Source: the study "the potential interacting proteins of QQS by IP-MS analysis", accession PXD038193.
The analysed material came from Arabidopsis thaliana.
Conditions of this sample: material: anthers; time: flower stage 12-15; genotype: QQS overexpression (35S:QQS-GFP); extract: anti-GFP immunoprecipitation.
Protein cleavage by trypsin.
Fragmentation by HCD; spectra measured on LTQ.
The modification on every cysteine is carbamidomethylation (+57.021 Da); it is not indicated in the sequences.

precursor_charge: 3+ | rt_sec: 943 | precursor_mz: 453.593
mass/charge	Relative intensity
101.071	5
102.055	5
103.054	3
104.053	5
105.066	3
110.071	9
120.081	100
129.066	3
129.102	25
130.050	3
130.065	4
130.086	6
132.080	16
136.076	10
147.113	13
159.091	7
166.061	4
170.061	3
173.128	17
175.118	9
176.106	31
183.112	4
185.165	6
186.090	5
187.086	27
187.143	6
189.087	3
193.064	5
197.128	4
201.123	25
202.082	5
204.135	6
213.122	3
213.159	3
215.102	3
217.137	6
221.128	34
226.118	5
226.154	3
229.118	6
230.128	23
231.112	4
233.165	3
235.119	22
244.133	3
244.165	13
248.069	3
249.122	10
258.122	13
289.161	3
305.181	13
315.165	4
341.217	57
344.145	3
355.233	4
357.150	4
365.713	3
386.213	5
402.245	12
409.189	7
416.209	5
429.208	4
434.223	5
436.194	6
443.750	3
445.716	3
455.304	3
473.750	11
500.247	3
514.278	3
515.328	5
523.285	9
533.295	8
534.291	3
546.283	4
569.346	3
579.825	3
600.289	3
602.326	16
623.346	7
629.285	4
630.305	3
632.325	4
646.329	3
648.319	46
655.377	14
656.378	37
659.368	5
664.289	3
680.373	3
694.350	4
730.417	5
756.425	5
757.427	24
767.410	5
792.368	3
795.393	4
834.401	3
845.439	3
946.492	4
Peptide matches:
1) ISIVTDKPQTTR, strong
Modified residues: none | Theoretical neutral mass: 1357.7565 Da | Matched intensity: 14% | Bond coverage: 8 of 11 | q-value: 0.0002 | Measured neutral mass: 1357.757 Da
Matched peaks: y1 = 175.118, y5 = 602.326, y6 = 730.417, y6^2 = 365.713, y7 = 845.439, y8 = 946.492, y8^2 = 473.750, y9^2 = 523.285, y10^2 = 579.825, y11^2 = 623.346, b2 = 201.123, y4-18^2 = 244.133, y9-18^2 = 514.278, b2-18 = 183.112, b10-18^2 = 533.295, a2 = 173.128, Imm-Q = 101.071
Another precursor seems to contribute: KGQDAEQSLLNR/3 at m/z 453.57, with y2 = 289.161, y3 = 402.245, b4 = 429.208, b5 = 500.247, y4 = 515.328, b6 = 629.285